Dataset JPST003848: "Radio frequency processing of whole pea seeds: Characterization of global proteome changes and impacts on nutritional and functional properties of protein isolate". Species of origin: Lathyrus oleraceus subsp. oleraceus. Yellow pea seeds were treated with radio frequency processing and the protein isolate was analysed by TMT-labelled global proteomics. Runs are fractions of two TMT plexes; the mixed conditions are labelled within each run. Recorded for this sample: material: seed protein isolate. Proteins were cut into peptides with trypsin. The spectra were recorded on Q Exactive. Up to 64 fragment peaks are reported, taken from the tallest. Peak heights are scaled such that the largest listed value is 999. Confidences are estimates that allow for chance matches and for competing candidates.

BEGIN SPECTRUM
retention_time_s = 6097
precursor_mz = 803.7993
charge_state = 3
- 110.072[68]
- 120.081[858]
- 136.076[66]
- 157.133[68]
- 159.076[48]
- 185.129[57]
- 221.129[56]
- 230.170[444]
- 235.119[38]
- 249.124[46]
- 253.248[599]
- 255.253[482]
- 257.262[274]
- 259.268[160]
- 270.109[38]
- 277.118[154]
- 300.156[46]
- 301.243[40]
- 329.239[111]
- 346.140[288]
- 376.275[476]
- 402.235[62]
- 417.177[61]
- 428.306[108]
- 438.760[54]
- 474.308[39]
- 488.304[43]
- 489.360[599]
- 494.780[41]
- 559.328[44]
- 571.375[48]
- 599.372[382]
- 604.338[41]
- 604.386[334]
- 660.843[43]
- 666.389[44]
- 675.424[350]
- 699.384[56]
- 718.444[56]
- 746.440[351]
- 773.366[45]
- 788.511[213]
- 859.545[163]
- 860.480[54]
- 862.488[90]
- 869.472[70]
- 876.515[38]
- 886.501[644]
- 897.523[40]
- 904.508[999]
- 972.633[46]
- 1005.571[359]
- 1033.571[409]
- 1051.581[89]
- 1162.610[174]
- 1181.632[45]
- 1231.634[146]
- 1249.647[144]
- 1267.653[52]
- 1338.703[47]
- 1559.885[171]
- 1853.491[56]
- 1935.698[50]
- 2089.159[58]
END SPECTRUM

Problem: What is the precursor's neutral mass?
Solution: The expression (m/z − 1.00728) × 3 evaluates to 2408.376 Da.

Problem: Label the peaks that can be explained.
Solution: 376.28 [y_1 +K[TMT6plex]]; 489.36 [y_2 +L]; 604.39 [y_3 +D]; 675.42 [y_4 +A]; 788.51 [y_5 +I]; 859.55 [y_6 +A]; 972.63 [y_7 +L]; 329.24 [b_1 +[TMT6plex]-V]; 428.31 [b_2 +V]; 599.37 [b_4 +GN]; 746.44 [b_5 +F]; 904.51 [b_7 +GT]; 1051.58 [b_8 +F]; 1267.65 [b_10 +ES]; 886.50 [b_7-H2O]; 1033.57 [b_8-H2O]; 1162.61 [b_9-H2O]; 1249.65 [b_10-H2O]; 301.24 [a_1]; 571.38 [a_4]; 718.44 [a_5]; 876.52 [a_7]; 157.13 [internal LA-CO]; 159.08 [internal GT]; 185.13 [internal LA]; 221.13 [internal TF-CO]; 249.12 [internal TF]; 277.12 [internal FE]; 300.16 [internal IAD]; 120.08 [imm F]; 230.17 [whole tag]

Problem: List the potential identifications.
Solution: {"[TMT6plex]-VVGNFGTFESAVLAIADLK[TMT6plex]": 0.99}